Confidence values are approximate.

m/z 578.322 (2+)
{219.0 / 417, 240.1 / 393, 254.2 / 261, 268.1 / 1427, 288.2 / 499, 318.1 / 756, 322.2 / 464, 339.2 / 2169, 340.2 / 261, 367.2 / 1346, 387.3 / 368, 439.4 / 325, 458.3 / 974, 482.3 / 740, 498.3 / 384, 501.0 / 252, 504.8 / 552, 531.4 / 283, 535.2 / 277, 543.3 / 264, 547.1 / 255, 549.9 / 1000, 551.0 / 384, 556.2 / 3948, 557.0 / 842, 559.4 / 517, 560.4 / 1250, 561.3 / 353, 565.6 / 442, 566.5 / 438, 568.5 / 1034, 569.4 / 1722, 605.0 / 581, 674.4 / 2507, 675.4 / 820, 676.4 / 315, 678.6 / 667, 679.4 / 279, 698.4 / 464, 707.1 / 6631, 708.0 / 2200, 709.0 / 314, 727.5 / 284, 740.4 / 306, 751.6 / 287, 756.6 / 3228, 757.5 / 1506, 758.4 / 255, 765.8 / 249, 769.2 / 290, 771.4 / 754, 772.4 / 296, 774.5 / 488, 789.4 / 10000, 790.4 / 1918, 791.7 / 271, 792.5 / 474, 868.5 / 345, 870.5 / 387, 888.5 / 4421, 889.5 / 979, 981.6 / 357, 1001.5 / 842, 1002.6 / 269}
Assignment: GPLVDTDAVIR
P(correct): 99%
PTMs: none
Calculated mass: 1154.6295 Da
Backbone bonds with an ion: 9 of 10
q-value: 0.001
Observed mass: 1154.629 Da
Stretches of unproven order: T6-D7
Ion assignments: {"y7": 789.4, "y8": 888.5, "y6": 674.4, "a4": 339.2, "y7 13C": 790.4, "parent-H2O++": 569.4, "b3": 268.1, "b4": 367.2, "y10++": 549.9, "y8 13C": 889.5, "y4": 458.3, "y9": 1001.5, "y6 13C": 675.4, "y7-H2O": 771.4, "b5": 482.3, "y2": 288.2, "b7": 698.4, "a3": 240.1, "y8-H2O": 870.5, "y3": 387.3, "b10": 981.6, "b9": 868.5, "y9 13C": 1002.6}

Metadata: The peptides come from proteins digested with trypsin. Fragmentation: CID; instrument: LTQ Orbitrap Velos. Fragment m/z values are accurate only to about 0.5.